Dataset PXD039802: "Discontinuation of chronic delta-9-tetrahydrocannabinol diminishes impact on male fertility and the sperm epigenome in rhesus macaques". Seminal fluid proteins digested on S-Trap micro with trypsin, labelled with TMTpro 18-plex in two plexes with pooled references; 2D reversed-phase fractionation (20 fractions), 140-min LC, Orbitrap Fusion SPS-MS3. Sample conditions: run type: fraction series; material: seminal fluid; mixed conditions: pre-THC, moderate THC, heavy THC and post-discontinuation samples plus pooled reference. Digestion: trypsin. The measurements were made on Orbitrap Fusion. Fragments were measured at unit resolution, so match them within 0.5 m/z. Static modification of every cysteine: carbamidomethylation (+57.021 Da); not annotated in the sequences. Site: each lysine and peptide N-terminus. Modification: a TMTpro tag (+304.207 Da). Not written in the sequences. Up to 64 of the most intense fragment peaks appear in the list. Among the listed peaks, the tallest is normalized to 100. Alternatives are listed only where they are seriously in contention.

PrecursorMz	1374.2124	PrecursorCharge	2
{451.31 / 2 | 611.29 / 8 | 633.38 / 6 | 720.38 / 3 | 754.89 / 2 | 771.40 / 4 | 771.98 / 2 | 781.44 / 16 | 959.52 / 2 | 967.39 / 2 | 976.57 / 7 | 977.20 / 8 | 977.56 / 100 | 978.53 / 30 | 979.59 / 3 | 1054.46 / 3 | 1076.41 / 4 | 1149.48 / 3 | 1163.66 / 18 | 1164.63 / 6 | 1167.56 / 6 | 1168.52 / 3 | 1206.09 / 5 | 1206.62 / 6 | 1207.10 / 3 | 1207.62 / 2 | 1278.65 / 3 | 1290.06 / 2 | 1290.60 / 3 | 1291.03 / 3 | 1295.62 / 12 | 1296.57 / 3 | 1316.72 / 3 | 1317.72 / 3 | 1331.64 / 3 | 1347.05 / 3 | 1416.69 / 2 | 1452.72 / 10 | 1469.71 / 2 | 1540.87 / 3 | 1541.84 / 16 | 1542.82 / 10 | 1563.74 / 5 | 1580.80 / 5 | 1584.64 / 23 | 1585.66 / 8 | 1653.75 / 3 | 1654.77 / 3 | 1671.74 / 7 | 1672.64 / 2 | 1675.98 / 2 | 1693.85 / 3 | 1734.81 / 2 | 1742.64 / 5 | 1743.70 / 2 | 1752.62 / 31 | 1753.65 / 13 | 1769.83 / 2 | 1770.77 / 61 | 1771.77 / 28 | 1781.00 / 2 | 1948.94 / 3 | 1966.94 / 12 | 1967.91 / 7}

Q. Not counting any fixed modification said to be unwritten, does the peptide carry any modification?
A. Modifications to report: none.

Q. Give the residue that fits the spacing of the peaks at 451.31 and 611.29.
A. A residue mass of 160.03, that of cysteine (C) with carbamidomethylation, matches the observed gap of 159.98.

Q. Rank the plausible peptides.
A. SQISSCSLQSSDSVPVGLCK 0.99

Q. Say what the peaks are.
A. y_1 (451.31), y_2 (611.29), b_3 (633.38), b_4 (720.38), y_4 (781.44), y_6-H2O (959.52), b_6 (967.39), y_6 (977.56), y_6 isotope (978.53), b_7 (1054.46), b_8-H2O (1149.48), y_8 (1163.66), y_8 isotope (1164.63), b_8 (1167.56), b_8 isotope (1168.52), b_9 (1295.62), b_9 isotope (1296.57), y_11 (1452.72), b_11 (1469.71), y_12-NH3 (1563.74), y_12 (1580.80), b_12 (1584.64), b_12 isotope (1585.66), b_13-H2O (1653.75), b_13 (1671.74), b_13 isotope (1672.64), y_13-H2O (1675.98), y_13 (1693.85), b_14 (1770.77), b_14 isotope (1771.77), y_14 (1781.00), b_16-H2O (1948.94), b_16 (1966.94), b_16 isotope (1967.91)

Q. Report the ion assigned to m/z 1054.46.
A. m/z 1054.46 represents b_7, namely the first 7 residues (SQISSCS), charge 1+.

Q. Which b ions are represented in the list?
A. b3, b4, b6, b7, b8, b9, b11, b12, b13, b14 and b16.